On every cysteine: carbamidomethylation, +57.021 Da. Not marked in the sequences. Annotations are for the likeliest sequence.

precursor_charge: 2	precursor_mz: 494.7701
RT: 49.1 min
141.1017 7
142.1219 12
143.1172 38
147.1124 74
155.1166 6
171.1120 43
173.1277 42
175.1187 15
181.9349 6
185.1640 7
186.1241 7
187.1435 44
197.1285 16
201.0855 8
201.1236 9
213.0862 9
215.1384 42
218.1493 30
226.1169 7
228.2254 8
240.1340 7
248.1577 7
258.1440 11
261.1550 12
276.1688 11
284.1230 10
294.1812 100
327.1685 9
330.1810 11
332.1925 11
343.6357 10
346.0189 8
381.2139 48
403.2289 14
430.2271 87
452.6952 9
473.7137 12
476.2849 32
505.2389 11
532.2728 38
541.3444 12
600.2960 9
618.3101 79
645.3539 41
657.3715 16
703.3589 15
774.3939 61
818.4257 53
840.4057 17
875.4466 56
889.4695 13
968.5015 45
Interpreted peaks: y1 +K at 147.1124; y2 +N at 261.1550; y3 +A at 332.1925; y4 +A at 403.2289; y5 +E at 532.2728; y6 +L at 645.3539; y7 +E at 774.3939; y8 +T at 875.4466; b2 +IT at 215.1384; b2-H2O at 197.1285; a2 at 187.1435
First choice: ITELEAANK (high, 99%)
Modifications: none; Elemental formula: C42H73N11O16; Backbone bonds with an ion: 8 of 8; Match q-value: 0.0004; Neutral mass: 987.526 Da

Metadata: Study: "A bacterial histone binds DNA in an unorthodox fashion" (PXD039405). Conditions of this sample: organism: Bdellovibrio bacteriovorus; material: cells; extract: whole cell extract; method: Q Exactive, HCD, 120 min gradient. Digestion protease: trypsin. The fragmentation method was HCD.